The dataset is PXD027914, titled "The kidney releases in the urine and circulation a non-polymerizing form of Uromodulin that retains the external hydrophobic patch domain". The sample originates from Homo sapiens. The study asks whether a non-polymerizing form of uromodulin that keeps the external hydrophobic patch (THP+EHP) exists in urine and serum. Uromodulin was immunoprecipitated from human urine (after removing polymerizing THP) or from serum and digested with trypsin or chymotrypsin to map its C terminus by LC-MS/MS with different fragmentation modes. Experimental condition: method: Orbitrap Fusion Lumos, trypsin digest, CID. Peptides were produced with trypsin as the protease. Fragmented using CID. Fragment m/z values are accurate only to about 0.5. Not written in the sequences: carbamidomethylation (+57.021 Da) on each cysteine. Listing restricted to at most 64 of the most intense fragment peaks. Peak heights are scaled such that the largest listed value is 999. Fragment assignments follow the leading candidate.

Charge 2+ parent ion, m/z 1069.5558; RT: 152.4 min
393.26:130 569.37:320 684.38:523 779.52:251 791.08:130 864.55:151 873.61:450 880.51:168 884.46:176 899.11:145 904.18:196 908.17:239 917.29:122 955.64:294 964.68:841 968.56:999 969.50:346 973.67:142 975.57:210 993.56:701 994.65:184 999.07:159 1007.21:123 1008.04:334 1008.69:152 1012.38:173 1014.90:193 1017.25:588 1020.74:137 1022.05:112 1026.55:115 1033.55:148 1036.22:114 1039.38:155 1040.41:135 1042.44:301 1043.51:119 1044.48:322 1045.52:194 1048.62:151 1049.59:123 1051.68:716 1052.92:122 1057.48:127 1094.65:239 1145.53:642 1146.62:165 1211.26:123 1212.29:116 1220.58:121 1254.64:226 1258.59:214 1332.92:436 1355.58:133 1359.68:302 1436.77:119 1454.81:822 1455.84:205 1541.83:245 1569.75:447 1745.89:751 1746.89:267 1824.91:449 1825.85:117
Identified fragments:
mz,ion
1454.81,b14
1745.89,b17
993.56,b10
1145.53,y11
684.38,y7
1824.91,y18
1044.48,y10
1359.68,y13
1746.89,b17 M+1
779.52,b8
1541.83,b15
1094.65,b11
1254.64,b12
1258.59,y12
975.57,b10-H2O
1455.84,b14 M+1
1045.52,y10 M+1
994.65,b10 M+1
884.46,y9
880.51,b9
1146.62,y11 M+1
393.26,b4-H2O or y4
1436.77,b14-H2O
1825.85,y18 M+1
1026.55,y10-H2O
Best match: LVTPTPGLTLTCTVSGFSLSS [secure, 99%]
Mods: only the fixed ones
Formula: C94H156N22O32S
Calculated mass: 2137.0977 Da
Mass error: -0.3 ppm
Bond coverage: 9 of 20
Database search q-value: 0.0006
Observed mass: 2137.097 Da
Order not shown by the fragments: L1-T3, P4-L8, T13-V14, G16-F17, S18-S21